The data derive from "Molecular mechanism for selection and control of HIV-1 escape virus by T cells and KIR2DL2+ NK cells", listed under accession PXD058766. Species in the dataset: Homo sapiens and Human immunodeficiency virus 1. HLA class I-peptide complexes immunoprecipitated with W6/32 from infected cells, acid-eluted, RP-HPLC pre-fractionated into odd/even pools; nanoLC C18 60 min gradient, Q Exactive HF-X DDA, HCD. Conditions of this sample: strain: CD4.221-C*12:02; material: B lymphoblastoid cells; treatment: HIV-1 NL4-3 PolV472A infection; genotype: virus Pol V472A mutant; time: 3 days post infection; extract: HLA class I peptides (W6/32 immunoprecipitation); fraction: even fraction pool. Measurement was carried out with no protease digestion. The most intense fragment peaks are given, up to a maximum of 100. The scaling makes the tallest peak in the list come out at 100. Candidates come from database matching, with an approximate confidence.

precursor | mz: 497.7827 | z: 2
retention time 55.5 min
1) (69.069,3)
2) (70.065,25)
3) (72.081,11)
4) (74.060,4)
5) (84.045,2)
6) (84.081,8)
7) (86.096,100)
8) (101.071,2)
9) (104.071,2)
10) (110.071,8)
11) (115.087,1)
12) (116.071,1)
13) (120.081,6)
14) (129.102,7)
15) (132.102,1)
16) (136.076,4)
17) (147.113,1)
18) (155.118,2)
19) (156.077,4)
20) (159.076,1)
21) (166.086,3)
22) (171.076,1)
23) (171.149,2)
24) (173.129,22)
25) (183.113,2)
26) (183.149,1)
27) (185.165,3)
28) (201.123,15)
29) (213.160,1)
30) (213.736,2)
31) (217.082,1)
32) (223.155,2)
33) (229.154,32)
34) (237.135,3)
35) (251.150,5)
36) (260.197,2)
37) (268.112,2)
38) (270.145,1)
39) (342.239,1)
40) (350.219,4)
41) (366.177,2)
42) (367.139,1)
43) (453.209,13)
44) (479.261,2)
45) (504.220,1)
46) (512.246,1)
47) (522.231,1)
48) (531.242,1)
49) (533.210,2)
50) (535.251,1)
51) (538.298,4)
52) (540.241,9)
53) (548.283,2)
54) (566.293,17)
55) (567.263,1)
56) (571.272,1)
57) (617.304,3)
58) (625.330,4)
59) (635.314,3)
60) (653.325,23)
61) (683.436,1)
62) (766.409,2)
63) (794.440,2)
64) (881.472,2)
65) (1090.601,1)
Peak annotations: L/I immonium at 86.096, y_2 at 229.154, P immonium at 70.065, b_6 at 653.325, a_2 at 173.129, b_2 at 201.123, internal-SDHI at 453.209, b_5 at 540.241, H immonium at 110.071, internal-HI at 251.150, a_6 at 625.330, b_6-H2O at 635.314, b_2-H2O at 183.113, b_7 at 766.409, internal-DHII at 479.261, y_8 at 881.472, internal-HI-CO at 223.155, y_7 at 794.440, internal-DHI at 366.177, b_5-H2O at 522.231, a_5 at 512.246, b_3-H2O at 270.145, y_1 at 132.102, y_3 at 342.239
Suggested sequence: LSSDHIIPL
Confidence: 99%
Mods: none
Intensity explained: 70%
From protein: Zinc finger protein 106 (ZNF106, Q9H2Y7)
Measured neutral mass: 993.551 Da